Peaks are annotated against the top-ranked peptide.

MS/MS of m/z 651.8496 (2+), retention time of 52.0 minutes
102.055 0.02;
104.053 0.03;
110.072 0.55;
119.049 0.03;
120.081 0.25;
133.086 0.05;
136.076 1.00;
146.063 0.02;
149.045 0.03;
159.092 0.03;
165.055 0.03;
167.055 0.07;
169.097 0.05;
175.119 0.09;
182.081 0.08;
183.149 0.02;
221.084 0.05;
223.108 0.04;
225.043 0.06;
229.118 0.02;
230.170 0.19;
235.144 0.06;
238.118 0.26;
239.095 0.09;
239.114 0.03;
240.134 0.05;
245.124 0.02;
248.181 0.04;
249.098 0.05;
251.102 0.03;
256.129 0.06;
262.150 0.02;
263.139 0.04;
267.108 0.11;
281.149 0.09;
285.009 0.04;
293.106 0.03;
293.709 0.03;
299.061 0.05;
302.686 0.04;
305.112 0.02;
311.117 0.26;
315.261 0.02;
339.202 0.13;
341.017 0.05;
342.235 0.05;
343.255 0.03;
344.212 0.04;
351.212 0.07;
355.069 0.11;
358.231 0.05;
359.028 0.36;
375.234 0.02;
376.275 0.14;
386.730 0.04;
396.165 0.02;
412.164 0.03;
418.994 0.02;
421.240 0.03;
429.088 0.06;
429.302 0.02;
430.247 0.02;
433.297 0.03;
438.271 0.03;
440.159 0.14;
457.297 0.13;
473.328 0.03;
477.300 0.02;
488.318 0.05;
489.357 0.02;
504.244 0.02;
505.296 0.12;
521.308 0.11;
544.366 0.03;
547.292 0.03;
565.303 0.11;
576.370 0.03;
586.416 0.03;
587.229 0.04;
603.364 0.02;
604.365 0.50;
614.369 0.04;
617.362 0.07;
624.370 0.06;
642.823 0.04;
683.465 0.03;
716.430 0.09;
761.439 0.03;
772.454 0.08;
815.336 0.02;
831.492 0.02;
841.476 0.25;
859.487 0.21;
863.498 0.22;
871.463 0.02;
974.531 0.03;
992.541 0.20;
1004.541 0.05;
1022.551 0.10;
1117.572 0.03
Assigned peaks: 182.081 is y1, 281.149 is y2, 344.212 is b1, 457.297 is b2, 604.365 is b3, 772.454 is b5, 859.487 is b6, 1022.551 is b7, 263.139 is y2-H2O, 841.476 is b6-H2O, 1004.541 is b7-H2O, 429.302 is a2, 576.370 is a3, 831.492 is a6, 238.118 is int PAS-H2O, 256.129 is int PAS, 120.081 is immonium F, 136.076 is immonium Y, 230.170 is tag ion
Sequence: (+229.16)-NLFPASYVY
ID confidence: 99%
Share of listed intensity explained: 40%; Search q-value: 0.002; Source protein: Glycosyltransferase family 2 protein (DQK91_07770, A0A6P1ZHG8); Protein positions: 254-262; Precursor neutral mass: 1301.685 Da; Cleavage: one end was not made by the enzyme; Residues the ladder does not order: P4-A5

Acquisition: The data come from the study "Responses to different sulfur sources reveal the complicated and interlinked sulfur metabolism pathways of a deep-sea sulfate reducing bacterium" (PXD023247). The sample originates from Oceanidesulfovibrio marinus. The sample: run type: fraction series; strain: CS1; material: cells. Protein cleavage by trypsin. Acquired on Q Exactive Plus with HCD.